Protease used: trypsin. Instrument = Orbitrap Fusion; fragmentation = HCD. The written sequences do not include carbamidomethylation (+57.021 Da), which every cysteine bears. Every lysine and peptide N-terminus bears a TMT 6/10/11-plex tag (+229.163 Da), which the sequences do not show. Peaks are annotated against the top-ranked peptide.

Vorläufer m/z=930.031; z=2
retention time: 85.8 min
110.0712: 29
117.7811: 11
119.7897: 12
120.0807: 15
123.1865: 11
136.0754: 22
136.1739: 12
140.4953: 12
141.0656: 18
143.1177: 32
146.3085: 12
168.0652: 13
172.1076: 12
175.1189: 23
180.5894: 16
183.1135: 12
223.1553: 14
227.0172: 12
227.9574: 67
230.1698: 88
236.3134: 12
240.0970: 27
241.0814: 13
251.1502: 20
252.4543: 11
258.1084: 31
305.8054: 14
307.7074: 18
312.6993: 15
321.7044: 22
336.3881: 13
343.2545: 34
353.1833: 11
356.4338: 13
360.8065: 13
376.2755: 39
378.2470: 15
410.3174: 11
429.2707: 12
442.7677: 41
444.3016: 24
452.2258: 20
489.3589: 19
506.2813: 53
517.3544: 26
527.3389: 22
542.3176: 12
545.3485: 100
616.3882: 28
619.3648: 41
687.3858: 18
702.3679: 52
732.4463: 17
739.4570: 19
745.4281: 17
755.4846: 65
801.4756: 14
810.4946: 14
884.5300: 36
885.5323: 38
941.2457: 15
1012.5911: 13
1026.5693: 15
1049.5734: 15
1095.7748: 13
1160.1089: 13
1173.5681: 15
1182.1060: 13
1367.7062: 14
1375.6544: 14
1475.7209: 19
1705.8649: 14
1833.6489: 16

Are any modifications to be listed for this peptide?
No.

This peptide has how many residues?
12 residues long.

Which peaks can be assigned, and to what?
* 376.2755 = y1
* 489.3589 = y2
* 739.4570 = y4
* 810.4946 = y5
* 1026.5693 = y7
* 506.2813 = b2
* 619.3648 = b3
* 732.4463 = b4
* 1049.5734 = b7
* 120.0807 = immonium F
* 136.0754 = immonium Y
* 230.1698 = tag ion

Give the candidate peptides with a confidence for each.
FEIITSEASYLK
Reliability: 0.99
Alternatives: n/a